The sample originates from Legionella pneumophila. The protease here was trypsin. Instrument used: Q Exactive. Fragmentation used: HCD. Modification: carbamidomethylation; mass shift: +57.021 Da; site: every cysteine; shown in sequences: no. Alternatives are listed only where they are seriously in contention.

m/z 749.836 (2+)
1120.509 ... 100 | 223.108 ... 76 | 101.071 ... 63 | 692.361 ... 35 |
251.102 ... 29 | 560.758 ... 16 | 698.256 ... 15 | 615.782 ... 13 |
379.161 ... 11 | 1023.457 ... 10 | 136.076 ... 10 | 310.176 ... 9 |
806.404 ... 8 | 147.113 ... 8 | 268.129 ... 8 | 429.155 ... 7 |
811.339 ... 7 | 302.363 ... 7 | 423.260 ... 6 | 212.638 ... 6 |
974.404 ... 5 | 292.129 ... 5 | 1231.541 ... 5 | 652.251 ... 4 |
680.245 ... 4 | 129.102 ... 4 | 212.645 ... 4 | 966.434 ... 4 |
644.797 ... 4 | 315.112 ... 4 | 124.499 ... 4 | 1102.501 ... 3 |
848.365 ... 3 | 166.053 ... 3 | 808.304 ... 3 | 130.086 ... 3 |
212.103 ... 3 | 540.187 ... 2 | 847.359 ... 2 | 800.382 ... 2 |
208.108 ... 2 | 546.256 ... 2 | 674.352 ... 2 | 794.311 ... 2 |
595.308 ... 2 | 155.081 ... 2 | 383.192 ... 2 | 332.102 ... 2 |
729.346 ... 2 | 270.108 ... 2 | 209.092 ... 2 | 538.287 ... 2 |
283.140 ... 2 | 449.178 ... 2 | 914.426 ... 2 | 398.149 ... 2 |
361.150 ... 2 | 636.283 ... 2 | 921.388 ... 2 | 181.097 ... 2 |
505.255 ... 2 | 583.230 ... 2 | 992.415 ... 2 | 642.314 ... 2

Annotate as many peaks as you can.
147.113 is y(1) +K; 310.176 is y(2) +Y; 423.260 is y(3) +I; 538.287 is y(4) +D; 595.308 is y(5) +G; 692.361 is y(6) +P; 806.404 is y(7) +N; 966.434 is y(8) +C; 1023.457 is y(9) +G; 1120.509 is y(10) +P; 560.758 is y(10) 2+; 251.102 is b(2) +SY; 379.161 is b(3) +Q; 129.102 is y(1)-H2O; 130.086 is y(1)-NH3; 674.352 is y(6)-H2O; 1102.501 is y(10)-H2O; 1231.541 is y(11)-NH3; 615.782 is y(11)-H2O 2+; 361.150 is b(3)-H2O; 223.108 is a(2); 155.081 is int PG; 212.103 is int NP; 270.108 is int PGD; 283.140 is int QPG; 292.129 is int YQ; 315.112 is int PGC; 332.102 is int GCN; 383.192 is int PGDI; 429.155 is int PGCN; 546.256 is int PGDIY; 583.230 is int PGCNPG; 101.071 is imm Q; 136.076 is imm Y

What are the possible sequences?
SYQPGCNPGDIYK
Certainty: 0.99

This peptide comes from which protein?
Uncharacterized protein (I8Y58_001224, A0AAN6A1W0), residues 155 to 167; it is shared, with other genes numbering 3.

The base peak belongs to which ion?
m/z 1120.509 represents y(10), namely the last 10 residues (PGCNPGDIYK), charge 1+.

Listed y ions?
y1, y2, y3, y4, y5, y6, y7, y8, y9 and y10.